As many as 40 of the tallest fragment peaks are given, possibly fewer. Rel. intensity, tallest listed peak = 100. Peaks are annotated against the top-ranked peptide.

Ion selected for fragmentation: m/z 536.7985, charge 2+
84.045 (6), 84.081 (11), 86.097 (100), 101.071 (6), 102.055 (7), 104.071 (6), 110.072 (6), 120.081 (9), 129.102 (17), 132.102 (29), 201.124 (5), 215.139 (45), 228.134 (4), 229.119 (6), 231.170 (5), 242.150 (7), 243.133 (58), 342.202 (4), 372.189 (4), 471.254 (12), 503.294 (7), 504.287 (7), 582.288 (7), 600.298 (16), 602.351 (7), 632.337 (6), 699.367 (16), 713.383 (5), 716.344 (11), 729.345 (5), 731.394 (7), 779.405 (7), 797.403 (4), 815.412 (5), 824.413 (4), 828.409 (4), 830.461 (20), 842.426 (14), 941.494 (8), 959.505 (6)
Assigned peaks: [(84.045, "imm(E-H2O)"), (84.081, "imm(K-NH3)"), (86.097, "imm(L/I)"), (102.055, "imm(E)"), (132.102, "y1"), (201.124, "EV-CO internal"), (215.139, "a2"), (229.119, "EV internal"), (231.170, "y2"), (243.133, "b2"), (342.202, "b3"), (372.189, "ENK internal"), (471.254, "b8++"), (602.351, "y5"), (713.383, "b6"), (731.394, "y6"), (824.413, "b7-H2O"), (830.461, "y7"), (842.426, "b7"), (941.494, "b8"), (959.505, "y8")]
Matches:
1. IEVENKEVL (99%)
Modified residues: none
Formula: C47H81N11O17
Error: +1.2 ppm
Intensity explained: 70%
Backbone bonds with an ion: 7 of 8
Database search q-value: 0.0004
Protein match: Protein mono-ADP-ribosyltransferase PARP14 (PARP14, Q460N5)
Species: Homo sapiens
Neutral mass: 1071.582 Da

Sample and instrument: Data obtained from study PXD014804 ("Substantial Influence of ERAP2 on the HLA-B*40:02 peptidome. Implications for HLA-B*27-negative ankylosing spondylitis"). Material from Homo sapiens was analysed. Experimental condition: strain: HMy2.C1R transfected with HLA-B*40:02; material: B lymphoblastoid cells; extract: HLA class I-bound peptides (W6/32 immunoaffinity, acid elution). Proteolytic digestion was not part of the sample preparation. For these measurements the instrument was Q Exactive and fragmentation was done by HCD.